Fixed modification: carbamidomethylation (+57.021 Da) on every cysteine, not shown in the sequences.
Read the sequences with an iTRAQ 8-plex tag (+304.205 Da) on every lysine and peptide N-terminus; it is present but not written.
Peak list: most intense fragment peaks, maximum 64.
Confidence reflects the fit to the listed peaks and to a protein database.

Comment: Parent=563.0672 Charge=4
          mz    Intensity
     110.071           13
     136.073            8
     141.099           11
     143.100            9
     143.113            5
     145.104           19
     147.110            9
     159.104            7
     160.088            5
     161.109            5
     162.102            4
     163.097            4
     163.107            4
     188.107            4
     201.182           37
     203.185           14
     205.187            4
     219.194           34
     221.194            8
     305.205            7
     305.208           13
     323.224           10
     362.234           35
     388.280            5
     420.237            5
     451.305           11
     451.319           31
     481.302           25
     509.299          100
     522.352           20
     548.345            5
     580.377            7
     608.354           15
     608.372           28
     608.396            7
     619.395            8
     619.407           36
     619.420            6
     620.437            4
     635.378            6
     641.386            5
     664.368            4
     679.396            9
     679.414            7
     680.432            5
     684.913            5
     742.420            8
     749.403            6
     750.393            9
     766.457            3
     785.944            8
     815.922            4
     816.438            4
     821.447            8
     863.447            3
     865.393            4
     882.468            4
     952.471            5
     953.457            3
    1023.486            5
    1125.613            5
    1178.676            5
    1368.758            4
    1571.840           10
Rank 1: GFVASN(deam)SKDDPAK - 0.95
Modified residues: deamidation on N6
Calculated monoisotopic mass: 2248.2467 Da
Cleavages seen: 10 of 12
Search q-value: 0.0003
Neutral mass: 2248.240 Da
What each peak is: 362.23 is b1 | 451.32 is y1 | 481.30 is a2 | 509.30 is b2 | 522.35 is y2 | 580.38 is a3 | 608.37 is b3 | 619.41 is y3 | 641.39 is y6++ | 679.41 is b4 | 684.91 is y7++ | 742.42 is y8++ | 749.40 is b9-H2O++ | 750.39 is internal-N(deam)SKD | 785.94 is y9++ | 815.92 is b10++ | 821.45 is y10++ | 863.45 is b6-H2O

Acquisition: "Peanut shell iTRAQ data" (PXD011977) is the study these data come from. This one is from Arachis hypogaea. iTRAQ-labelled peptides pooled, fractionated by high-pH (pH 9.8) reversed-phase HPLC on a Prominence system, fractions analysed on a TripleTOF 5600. Sample details: run type: fraction series; material: shell; extract: high-pH reversed-phase peptide fraction; itraq channels: mixed treatment conditions. Cleaved with trypsin. The mass spectrometer was TripleTOF 5600.